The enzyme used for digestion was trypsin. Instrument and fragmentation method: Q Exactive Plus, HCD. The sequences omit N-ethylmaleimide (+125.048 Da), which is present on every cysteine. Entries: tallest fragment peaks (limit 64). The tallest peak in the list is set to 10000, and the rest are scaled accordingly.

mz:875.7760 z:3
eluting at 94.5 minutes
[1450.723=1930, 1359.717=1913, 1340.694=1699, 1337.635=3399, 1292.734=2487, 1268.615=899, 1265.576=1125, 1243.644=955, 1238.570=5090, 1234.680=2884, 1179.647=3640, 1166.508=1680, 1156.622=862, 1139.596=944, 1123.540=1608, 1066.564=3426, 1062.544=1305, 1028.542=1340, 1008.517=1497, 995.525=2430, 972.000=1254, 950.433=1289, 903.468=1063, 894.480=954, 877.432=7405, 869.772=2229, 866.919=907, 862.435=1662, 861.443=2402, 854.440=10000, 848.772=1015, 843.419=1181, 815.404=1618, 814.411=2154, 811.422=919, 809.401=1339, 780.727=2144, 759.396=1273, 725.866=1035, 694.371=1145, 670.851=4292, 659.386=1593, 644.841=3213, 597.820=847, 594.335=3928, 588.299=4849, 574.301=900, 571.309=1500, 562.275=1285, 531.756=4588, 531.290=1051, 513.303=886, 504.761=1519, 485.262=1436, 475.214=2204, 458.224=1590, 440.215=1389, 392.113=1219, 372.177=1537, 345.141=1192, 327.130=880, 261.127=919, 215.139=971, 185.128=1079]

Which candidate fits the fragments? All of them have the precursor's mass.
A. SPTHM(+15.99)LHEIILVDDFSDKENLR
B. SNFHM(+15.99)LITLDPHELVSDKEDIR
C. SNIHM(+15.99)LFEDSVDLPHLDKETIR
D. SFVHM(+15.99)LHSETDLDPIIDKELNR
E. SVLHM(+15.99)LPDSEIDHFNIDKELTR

Candidate A. For the b and y ions, the match counts are 20 for A, 3 for B, 0 for C, 2 for D and 1 for E.

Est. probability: 0.99
Fragment matches: 531.290 -> y(4), 659.386 -> y(5), 861.443 -> y(7), 1008.517 -> y(8), 504.761 -> y(8)++, 1123.540 -> y(9), 562.275 -> y(9)++, 1238.570 -> y(10), 1337.635 -> y(11), 1450.723 -> y(12), 725.866 -> y(12)++, 903.468 -> y(15)++, 972.000 -> y(16)++, 1028.542 -> y(17)++, 780.727 -> y(19)+++, 814.411 -> y(20)+++, 475.214 -> b(8)++, 531.756 -> b(9)++, 588.299 -> b(10)++, 644.841 -> b(11)++, 694.371 -> b(12)++, 809.401 -> b(14)++, 854.440 -> parent-CH4SO+++, 869.772 -> parent-H2O+++